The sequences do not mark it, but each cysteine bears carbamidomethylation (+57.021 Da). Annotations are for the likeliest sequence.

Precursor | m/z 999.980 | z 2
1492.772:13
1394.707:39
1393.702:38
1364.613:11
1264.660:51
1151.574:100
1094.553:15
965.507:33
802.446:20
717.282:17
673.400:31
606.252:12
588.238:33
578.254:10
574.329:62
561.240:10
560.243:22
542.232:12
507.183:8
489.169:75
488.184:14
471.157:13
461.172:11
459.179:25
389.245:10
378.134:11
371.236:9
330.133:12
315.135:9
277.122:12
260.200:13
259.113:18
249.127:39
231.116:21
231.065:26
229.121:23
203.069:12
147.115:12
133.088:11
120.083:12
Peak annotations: 147.12 = y1; 260.20 = y2; 389.25 = y3; 574.33 = y5; 673.40 = y6; 802.45 = y7; 965.51 = y8; 1094.55 = y9; 1151.57 = y10; 1264.66 = y11; 1393.70 = y12; 1492.77 = y13; 277.12 = b2; 507.18 = b4; 606.25 = b5; 371.24 = y3-H2O; 259.11 = b2-H2O; 489.17 = b4-H2O; 588.24 = b5-H2O; 717.28 = b6-H2O; 249.13 = a2; 578.25 = a5; 203.07 = int N[+0.9840]D-CO; 229.12 = int VE; 231.07 = int N[+0.9840]D; 315.14 = int GQE; 330.13 = int N[+0.9840]DV; 378.13 = int FN[+0.9840]D; 459.18 = int N[+0.9840]DVE; 120.08 = imm(F); 1394.71 = y12+i
Sequences that fit: {"EFN[+0.9840]DVELGEYEVGQEIK": "very high, 98%"}
Modifications: deamidation on N3
Molecular formula: C88H131N19O34
Calculated monoisotopic mass: 1997.9106 Da
Matched intensity: 87%
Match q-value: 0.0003
Protein match: Large ribosomal subunit protein uL3 (rplC, A0A2R7ZTX4)
Organism: Carnobacterium divergens
Residues whose order the peaks leave open: E1-F2, N3-D4, G13-Q14

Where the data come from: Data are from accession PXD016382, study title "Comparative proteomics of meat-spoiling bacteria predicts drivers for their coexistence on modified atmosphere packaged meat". Experimental condition: material: bacterial cells; medium: meat simulation medium; time: exponential growth phase. Digestion of the proteins employed trypsin. The instrument was Q Exactive HF-X, and the fragmentation method was HCD.